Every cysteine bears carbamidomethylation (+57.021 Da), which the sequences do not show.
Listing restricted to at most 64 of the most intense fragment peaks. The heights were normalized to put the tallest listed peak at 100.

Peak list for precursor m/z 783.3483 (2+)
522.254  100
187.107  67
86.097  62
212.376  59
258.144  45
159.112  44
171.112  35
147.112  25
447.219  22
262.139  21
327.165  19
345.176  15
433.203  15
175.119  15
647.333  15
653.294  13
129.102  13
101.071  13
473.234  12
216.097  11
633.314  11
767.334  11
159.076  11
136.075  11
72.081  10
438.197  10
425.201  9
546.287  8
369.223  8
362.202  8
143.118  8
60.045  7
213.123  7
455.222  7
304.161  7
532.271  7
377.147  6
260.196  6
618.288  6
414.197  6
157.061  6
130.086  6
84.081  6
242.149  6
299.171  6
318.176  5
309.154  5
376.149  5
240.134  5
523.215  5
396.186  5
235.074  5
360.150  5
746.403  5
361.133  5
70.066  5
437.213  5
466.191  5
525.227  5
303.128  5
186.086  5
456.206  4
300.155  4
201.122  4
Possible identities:
  LGSSQYYNMPYDK, probability 99%
Modifications: none; Elemental formula: C70H100N16O23S; Monoisotopic mass: 1564.6868 Da; Precursor error: -3.0 ppm; Backbone bonds with an ion: 10 of 12; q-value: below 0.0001; From protein: alpha-1,3-glucan synthase (CNAG_03120, J9VXA5); Position in protein: 543-555; Protein's organism: Cryptococcus neoformans; Residues the ladder does not order: L1-G2
Fragment matches:
m/z 522.254: y4+
m/z 86.097: L/I immonium
m/z 258.144: b3+
m/z 171.112: b2+
m/z 147.112: y1+
m/z 262.139: y2+
m/z 327.165: b4-H2O+
m/z 345.176: b4+
m/z 653.294: y5+
m/z 129.102: y1-H2O+
m/z 101.071: Q immonium
m/z 473.234: b5+
m/z 216.097: internal-SQ
m/z 767.334: y6+
m/z 136.075: Y immonium
m/z 425.201: y3+
m/z 143.118: a2+
m/z 60.045: S immonium
m/z 455.222: b5-H2O+
m/z 618.288: b6-H2O+
m/z 130.086: y1-NH3+
m/z 84.081: K-NH3 immonium
m/z 376.149: internal-PYD
m/z 240.134: b3-H2O+
m/z 360.150: internal-GSSQ
m/z 70.066: P immonium
m/z 466.191: internal-SSQY
m/z 303.128: internal-SSQ
m/z 456.206: b5-NH3+

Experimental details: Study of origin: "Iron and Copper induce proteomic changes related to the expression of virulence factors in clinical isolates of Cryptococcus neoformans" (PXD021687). Sample source (organism): Cryptococcus neoformans VNI. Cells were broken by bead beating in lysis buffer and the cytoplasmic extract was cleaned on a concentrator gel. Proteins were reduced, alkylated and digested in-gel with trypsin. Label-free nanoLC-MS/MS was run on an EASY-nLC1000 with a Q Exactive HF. Sample details: strain: clinical isolate 2807 (VNI); material: cytoplasmic protein extract of yeast cells; medium: minimal medium. Digestion enzyme: trypsin. Instrument | Q Exactive HF.